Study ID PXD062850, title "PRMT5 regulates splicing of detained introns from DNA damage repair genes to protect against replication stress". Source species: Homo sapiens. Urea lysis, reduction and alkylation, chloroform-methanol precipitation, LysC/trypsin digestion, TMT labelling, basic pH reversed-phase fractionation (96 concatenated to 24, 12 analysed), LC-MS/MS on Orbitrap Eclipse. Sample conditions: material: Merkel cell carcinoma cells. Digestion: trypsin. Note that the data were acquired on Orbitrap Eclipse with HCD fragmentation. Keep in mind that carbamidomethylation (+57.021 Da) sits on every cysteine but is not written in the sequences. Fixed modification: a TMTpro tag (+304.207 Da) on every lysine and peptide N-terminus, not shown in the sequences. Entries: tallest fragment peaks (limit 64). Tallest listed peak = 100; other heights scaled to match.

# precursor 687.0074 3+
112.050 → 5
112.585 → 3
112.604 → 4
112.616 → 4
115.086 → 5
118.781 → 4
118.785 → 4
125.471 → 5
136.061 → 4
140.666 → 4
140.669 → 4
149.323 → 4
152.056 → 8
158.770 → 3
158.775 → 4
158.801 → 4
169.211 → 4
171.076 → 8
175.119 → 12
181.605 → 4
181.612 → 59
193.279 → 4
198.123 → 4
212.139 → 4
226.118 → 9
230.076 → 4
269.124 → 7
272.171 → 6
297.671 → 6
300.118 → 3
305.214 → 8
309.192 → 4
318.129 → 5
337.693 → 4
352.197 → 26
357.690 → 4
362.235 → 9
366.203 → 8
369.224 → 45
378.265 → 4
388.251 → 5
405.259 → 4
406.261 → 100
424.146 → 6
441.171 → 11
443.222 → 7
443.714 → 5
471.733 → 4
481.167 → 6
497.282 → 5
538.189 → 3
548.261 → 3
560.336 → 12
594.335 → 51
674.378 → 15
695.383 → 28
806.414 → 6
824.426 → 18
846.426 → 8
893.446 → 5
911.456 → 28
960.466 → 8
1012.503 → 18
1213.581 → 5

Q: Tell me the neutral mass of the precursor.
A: 2058.000 Da, from (m/z − 1.00728) × 3.

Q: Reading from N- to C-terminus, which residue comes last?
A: R, arginine.

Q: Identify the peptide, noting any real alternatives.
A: TPGNGDGGSTSETPQPPR
Conf.: 0.99

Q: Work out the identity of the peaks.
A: 175.119 y1, 198.123 int(PQ-CO), 226.118 int(PQ), 230.076 int(GDG), 269.124 int(PGN), 272.171 y2, 297.671 y5++, 300.118 int(TSE-H2O), 305.214 cleaved tag, 318.129 int(TSE), 352.197 y3-NH3, 369.224 y3, 378.265 a1, 406.261 b1, 441.171 int(PGNGD), 497.282 y4, 560.336 b3, 594.335 y5, 674.378 b4, 695.383 y6, 806.414 y7-H2O, 824.426 y7, 846.426 b6, 893.446 y8-H2O, 911.456 y8, 960.466 b8, 1012.503 y9, 1213.581 y12

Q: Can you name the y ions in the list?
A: y1, y2, y3, y4, y5, y6, y7, y8, y9 and y12.

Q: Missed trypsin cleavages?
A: No.

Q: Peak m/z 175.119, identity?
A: Peak at m/z 175.119, assigned y1: the last residue (R), charge 1+.